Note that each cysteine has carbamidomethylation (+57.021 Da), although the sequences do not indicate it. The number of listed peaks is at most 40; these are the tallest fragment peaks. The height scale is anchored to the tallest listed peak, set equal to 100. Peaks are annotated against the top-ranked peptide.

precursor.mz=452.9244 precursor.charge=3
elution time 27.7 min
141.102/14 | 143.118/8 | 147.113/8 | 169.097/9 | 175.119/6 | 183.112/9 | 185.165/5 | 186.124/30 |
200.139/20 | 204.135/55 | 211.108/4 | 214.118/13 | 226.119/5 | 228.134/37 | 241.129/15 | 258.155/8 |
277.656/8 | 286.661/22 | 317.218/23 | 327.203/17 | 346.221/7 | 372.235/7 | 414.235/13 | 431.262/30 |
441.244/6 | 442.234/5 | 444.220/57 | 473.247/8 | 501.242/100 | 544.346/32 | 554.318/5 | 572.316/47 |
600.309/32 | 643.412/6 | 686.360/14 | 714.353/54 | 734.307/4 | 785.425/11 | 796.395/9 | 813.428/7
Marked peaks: 147.11 = y1 | 204.14 = y2 | 317.22 = y3 | 431.26 = y4 | 544.35 = y5 | 643.41 = y6 | 258.16 = b2 | 444.22 = b4 | 501.24 = b5 | 600.31 = b6 | 714.35 = b7 | 813.43 = b8 | 186.12 = y2-H2O | 414.24 = y4-NH3 | 241.13 = b2-NH3 | 796.40 = b8-NH3 | 473.25 = a5 | 572.32 = a6 | 686.36 = a7 | 785.43 = a8 | 200.14 = internal IN-CO | 214.12 = internal VN | 228.13 = internal IN | 327.20 = internal NVI | 441.24 = internal NVIN
Candidate: TRADGVNVINIGK (near certain)
Mods: none
Chemical formula: C57H101N19O19
Calculated monoisotopic mass: 1355.7521 Da
Precursor error: -0.5 ppm
Cleavages seen: 10 of 12
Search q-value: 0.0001
Organism: Madurella mycetomatis
Measured neutral mass: 1355.751 Da
Stretches of unproven order: T1-R2, A3-D4

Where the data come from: The sample is from Madurella mycetomatis. The sample was digested using trypsin. Note that the data were acquired on Q Exactive with HCD fragmentation.